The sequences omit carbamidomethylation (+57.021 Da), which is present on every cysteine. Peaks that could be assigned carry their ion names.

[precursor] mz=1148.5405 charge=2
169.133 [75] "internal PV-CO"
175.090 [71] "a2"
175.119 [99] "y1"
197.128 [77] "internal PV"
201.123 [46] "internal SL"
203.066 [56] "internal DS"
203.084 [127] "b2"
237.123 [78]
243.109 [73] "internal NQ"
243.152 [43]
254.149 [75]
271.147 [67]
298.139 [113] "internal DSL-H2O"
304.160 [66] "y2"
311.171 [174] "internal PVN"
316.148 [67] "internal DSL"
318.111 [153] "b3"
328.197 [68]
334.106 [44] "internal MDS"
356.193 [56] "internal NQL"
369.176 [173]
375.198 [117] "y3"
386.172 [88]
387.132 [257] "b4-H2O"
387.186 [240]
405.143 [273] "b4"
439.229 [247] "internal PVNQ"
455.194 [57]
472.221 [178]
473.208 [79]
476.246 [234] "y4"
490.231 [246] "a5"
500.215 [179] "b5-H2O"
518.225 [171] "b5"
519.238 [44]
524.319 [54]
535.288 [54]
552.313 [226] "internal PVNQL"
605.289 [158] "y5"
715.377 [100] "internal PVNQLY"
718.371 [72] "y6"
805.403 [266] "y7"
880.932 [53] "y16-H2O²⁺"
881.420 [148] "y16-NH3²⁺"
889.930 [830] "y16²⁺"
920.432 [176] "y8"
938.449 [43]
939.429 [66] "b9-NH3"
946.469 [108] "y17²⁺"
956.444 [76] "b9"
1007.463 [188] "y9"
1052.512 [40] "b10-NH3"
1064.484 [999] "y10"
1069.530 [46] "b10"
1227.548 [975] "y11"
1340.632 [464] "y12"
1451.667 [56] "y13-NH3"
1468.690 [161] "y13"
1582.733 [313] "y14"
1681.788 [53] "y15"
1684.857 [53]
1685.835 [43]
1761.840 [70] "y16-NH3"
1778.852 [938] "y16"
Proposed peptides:
1. AMDSLPVNQLYGSDSLETAER: secure, 99%
Modifications: none
Molecular formula: C96H154N26O37S
Calculated mass: 2295.0689 Da
Protein: Thioredoxin domain-containing protein 3 (NME8, Q8N427)
Species: Homo sapiens
Neutral mass: 2295.066 Da
Residues the ladder does not order: A1-M2

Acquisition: Source organism: Homo sapiens. The method of fragmentation was HCD.